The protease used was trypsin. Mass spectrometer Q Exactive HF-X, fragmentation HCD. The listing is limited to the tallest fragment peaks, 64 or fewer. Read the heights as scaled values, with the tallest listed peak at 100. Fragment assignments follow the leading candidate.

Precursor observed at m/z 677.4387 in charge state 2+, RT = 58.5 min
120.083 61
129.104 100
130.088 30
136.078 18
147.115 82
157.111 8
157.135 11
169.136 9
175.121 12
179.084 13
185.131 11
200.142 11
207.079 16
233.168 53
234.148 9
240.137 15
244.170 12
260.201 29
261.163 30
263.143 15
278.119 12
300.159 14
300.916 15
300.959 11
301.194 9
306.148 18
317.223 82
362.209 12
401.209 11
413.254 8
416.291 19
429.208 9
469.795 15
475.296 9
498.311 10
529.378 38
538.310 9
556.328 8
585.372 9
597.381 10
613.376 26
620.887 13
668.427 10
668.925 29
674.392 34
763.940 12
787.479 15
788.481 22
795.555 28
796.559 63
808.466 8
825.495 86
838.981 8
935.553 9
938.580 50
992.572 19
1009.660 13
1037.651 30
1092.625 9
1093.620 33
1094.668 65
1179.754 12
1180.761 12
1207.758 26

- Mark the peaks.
  147.12: y_1; 260.20: y_2; 317.22: y_3; 416.29: y_4; 529.38: y_5; 498.31: b_4; 597.38: b_5; 825.50: b_7; 413.25: b_7²⁺; 938.58: b_8; 469.80: b_8²⁺; 1037.65: b_9; 1094.67: b_10; 1207.76: b_11; 129.10: y_1-H2O; 130.09: y_1-NH3; 1179.75: y_11-H2O; 808.47: b_7-NH3; 1009.66: a_9; 668.43: precursor-H2O²⁺; 668.93: precursor-NH3²⁺; 1180.76: y_11-H2O M+1

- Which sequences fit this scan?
  RVLEVLDLVGLK
Reliability: high
Probably mixed in: LFTGFIGAALQSK [z=2] - 234.15: y_2; 261.16: b_2; 362.21: y_3; 475.30: y_4; 674.39: y_7; 787.48: y_8; 1092.63: y_11